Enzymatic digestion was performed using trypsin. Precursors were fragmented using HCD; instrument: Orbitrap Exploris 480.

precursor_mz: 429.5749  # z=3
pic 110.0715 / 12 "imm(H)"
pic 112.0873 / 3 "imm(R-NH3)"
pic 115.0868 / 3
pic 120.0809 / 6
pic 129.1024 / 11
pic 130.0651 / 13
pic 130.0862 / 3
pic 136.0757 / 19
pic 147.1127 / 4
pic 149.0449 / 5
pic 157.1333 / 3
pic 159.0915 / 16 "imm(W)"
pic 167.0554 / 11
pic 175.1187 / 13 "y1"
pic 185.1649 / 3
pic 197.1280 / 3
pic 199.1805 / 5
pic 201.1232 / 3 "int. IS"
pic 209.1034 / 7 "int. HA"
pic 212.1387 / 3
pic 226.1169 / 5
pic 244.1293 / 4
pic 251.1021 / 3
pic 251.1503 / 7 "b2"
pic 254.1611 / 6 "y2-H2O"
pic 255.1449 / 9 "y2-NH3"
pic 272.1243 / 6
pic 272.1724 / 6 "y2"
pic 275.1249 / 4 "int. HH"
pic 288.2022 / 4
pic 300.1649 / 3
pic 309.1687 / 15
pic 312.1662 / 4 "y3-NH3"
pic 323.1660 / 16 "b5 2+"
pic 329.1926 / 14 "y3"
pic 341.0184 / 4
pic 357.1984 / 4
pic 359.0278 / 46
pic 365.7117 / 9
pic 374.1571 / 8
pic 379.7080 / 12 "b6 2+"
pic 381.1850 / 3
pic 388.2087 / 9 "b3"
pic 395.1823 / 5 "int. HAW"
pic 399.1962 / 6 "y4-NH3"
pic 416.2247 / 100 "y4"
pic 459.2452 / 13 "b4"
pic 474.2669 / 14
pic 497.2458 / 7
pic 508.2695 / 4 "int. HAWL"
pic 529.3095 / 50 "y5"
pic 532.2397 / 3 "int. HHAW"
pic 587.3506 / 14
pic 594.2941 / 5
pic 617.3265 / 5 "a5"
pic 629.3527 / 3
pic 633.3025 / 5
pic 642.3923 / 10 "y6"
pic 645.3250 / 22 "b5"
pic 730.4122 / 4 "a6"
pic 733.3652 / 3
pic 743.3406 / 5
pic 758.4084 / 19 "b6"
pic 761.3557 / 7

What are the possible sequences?
1) LHHAWLISGPR | 0.99